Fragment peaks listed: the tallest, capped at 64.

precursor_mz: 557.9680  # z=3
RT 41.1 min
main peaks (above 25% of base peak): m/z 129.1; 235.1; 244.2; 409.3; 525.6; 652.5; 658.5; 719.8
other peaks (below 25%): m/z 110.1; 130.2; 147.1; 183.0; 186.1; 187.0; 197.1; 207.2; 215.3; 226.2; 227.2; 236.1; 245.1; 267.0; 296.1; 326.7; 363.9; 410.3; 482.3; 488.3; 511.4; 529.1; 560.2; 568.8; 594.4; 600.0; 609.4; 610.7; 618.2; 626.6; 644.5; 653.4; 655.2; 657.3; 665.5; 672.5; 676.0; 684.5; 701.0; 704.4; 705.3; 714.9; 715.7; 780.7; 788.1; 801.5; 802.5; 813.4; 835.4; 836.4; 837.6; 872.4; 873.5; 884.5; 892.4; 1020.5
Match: PHEGPGEMGKPVVIPK
Certainty: almost certain, 99%
Monoisotopic mass: 1670.8814 Da | Error: +0.5 ppm | Backbone bonds with an ion: 11 of 15 | Protein's organism: Homo sapiens | Measured neutral mass: 1670.882 Da
Interpreted peaks:
- 110.1: imm H
- 129.1: y1-H2O
- 147.1: y1
- 207.2: a2
- 226.2: y2-H2O
- 235.1: b2
- 244.2: y2
- 409.3: b8-H2O 2+
- 600.0: b12-H2O 2+
- 626.6: y12 2+
- 652.5: y6
- 653.4: y6 isotope
- 655.2: y13 2+
- 658.5: b13 2+
- 704.4: b7
- 714.9: b14 2+
- 780.7: y7
- 788.1: y15 2+
- 835.4: b8
- 837.6: y8
- 892.4: b9
- 1020.5: b10

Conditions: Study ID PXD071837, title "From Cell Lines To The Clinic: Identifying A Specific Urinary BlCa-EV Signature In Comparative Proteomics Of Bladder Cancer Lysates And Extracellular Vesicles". Sample organism: Homo sapiens. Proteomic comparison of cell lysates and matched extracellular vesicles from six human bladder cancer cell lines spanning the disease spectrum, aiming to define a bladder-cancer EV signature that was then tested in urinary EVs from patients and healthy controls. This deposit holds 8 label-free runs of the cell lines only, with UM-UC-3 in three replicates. Digestion protease: trypsin. Spectra from Orbitrap Eclipse, fragmentation method HCD. Expect fragment mass errors of up to 0.5 m/z.